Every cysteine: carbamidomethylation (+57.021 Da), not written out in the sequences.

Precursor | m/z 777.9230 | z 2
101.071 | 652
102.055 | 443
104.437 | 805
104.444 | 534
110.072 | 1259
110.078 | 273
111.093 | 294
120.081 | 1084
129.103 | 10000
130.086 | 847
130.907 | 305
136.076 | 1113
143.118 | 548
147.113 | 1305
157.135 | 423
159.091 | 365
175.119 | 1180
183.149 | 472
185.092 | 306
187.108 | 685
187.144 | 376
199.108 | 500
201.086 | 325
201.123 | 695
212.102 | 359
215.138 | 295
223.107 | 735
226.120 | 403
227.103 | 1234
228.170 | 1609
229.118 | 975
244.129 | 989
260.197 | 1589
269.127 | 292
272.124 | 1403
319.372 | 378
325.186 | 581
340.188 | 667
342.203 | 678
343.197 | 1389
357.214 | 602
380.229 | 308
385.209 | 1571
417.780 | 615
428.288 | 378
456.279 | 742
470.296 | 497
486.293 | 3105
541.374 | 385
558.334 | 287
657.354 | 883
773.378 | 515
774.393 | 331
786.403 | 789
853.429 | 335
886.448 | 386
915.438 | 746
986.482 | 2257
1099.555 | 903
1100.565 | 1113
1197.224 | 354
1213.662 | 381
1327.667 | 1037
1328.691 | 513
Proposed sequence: VKDLLAEEGNPELK
Match confidence: confident
Error: +0.9 ppm; Explained intensity: 57%; Bonds covered: 10 of 13; From protein: Putative iron-sulfur cluster insertion protein ErpA (erpA, Q7WFC7); Observed mass: 1553.831 Da; Order not fixed by the main ion series: V1-K2, G9-N10, P11-E12
Assignments: E immonium = 102.055, y1-18 = 129.103, y1-17 = 130.086, y1 = 147.113, b2 = 228.170, y2 = 260.197, int(GNP) = 269.127, b3-18 = 325.186, int(PEL) = 340.188, int(DLL) = 342.203, b3 = 343.197, int(KDL) = 357.214, a4 = 428.288, b4 = 456.279, int(KDLL) = 470.296, y4 = 486.293, y6 = 657.354, y7 = 786.403, y8 = 915.438, y9 = 986.482, y10 = 1099.555, y10 iso1 = 1100.565, y12 = 1327.667

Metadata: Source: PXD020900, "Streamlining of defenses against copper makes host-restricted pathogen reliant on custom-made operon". Sampled organism(s): Bordetella bronchiseptica. Recorded for this sample: material: cells; medium: Stainer-Scholte medium. Enzymatic digestion was performed using trypsin. Instrument of acquisition: Q Exactive.